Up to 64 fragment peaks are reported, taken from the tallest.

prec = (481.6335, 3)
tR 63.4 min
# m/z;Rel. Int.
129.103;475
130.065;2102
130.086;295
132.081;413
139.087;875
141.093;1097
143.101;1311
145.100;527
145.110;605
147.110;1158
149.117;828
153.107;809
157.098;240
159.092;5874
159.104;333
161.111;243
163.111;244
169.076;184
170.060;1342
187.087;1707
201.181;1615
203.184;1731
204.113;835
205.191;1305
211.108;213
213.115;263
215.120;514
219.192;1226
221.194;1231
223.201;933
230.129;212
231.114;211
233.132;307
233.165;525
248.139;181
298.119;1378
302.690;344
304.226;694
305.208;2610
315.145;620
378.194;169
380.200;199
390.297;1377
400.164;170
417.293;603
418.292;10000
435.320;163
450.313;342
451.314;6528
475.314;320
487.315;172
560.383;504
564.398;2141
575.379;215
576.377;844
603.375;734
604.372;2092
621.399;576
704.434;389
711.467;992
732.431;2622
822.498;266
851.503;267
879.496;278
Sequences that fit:
- (itraq8)-PSSRFLK(itraq8) (very low, 35%)
- (itraq8)-N(deam)ALQFIK(itraq8) (very low, 25%)
- other (low, 40%)
Neutral mass: 1441.879 Da
Fragment matches (top candidate): 451.314 y1 | 564.398 y2 | 704.434 a4 | 711.467 y3 | 732.431 b4 | 851.503 a5 | 879.496 b5

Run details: The specimen is from Sus scrofa domesticus. Sample details: run type: fraction series; strain: Duroc x Landrace x Large White crossbred; material: longissimus dorsi skeletal muscle; multiplexed diets: control (1.31% lysine), lysine deficiency (0.83% lysine), lysine rescue, pooled reference; fraction: 14. Peptides were produced with trypsin as the protease. Recorded with HCD fragmentation (instrument: Orbitrap Fusion).